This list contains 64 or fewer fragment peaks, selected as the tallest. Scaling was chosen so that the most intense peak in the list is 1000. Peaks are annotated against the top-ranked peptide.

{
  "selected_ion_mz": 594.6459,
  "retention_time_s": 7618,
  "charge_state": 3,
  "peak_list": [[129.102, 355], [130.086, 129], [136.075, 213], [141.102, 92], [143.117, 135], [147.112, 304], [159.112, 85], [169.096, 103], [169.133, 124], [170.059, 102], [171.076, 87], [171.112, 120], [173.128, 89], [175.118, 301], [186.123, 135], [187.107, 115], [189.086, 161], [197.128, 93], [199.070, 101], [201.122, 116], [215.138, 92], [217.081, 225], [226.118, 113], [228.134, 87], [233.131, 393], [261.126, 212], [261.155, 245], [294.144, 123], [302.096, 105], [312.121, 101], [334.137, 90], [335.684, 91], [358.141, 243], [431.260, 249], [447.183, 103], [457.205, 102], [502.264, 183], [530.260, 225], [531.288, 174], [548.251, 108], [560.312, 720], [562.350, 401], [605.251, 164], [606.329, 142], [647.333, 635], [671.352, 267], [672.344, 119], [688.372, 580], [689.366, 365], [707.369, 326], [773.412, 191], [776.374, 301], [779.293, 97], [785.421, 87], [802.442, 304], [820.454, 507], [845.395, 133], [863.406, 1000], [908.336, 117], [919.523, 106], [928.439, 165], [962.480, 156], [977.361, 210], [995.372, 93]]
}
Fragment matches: 147.112 = y1 +K; 261.155 = y2 +N; 431.260 = y4 +GL; 647.333 = y6 +SE; 776.374 = y7 +E; 863.406 = y8 +S; 962.480 = y9 +V; 606.329 = b5; 707.369 = b6 +T; 820.454 = b7 +L; 919.523 = b8 +V; 129.102 = y1-18; 130.086 = y1-17; 845.395 = y8-18; 689.366 = b6-18; 802.442 = b7-18; 143.117 = int(GL-28); 159.112 = int(VS-28); 169.096 = int(VS-18); 171.112 = int(GL); 173.128 = int(VT-28); 187.107 = int(VS); 189.086 = int(SE-28); 197.128 = int(TL-18); 199.070 = int(SE-18); 201.122 = int(VT); 215.138 = int(TL); 217.081 = int(SE); 228.134 = int(LN); 136.075 = immonium Y
Potential peptides:
1. [Carbamidomethyl]-ASYKVTLVSESEGLNK, low
2. ASYK[Carbamidomethyl]VTLVSESEGLNK, very low
The fragments leave the site open.
Neutral mass: 1780.916 Da

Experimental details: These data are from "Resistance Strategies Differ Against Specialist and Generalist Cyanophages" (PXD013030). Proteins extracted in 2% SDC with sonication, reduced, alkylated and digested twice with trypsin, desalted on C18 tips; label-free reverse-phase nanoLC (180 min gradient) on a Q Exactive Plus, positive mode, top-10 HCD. Sample details: organism: Synechococcus; treatment: cyanophage infection. Protease for the digest: trypsin. Peptides were fragmented with HCD.